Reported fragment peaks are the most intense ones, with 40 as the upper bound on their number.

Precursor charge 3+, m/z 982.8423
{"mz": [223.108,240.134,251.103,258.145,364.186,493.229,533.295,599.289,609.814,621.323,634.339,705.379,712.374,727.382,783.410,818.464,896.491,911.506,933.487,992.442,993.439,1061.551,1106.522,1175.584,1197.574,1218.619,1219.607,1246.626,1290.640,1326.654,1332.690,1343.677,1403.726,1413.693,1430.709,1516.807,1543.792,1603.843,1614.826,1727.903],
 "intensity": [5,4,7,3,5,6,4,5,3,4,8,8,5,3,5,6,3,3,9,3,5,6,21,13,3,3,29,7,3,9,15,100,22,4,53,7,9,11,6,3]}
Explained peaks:
y(5) 533.295
y(6) +T 634.339
y(7) +A 705.379
y(8) +L 818.464
y(9) +D 933.487
y(10) +Q 1061.551
y(11) +N 1175.584
y(12) +A 1246.626
y(13) +P 1343.677
y(14) +S 1430.709
y(15) +I 1543.792
y(16) +A 1614.826
y(17) +L 1727.903
b(2) +SY 251.103
b(3) +I 364.186
b(4) +E 493.229
b(5) +K 621.323
b(8) +PN[+0.9840]C[+57.0215] 993.439
b(9) +I 1106.522
b(10) +I 1219.607
b(11) +L 1332.690
b(12) +A 1403.726
b(13) +I 1516.807
b(14) +S 1603.843
y(5)-H2O^2 258.145
y(13)-NH3 1326.654
y(14)-NH3 1413.693
a(2) 223.108
internal PN[+0.9840]C[+57.0215]II 599.289
internal PN[+0.9840]C[+57.0215]IIL 712.374
Possible sequences:
1) SYIEKPN[+0.9840]C[+57.0215]IILAISPANQDLATSDAIK, very likely
PTMs: deamidation on N7 and carbamidomethylation on C8
Formula: C129H212N32O44S
Precursor mass error: -0.2 ppm
Share of listed intensity explained: 93%
Cleavages seen: 19 of 26
Observed mass: 2945.505 Da

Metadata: organism=Arabidopsis thaliana. Sample conditions: strain: Col-0; material: root; treatment: biotin 150 µM, 1 h; extract: streptavidin pull-down of biotinylated proteins. Protease for the digest: trypsin. Acquisition was done on Q Exactive HF. Peaks come from MaxQuant's processed lists, in which most multiply charged fragments are given as 1+.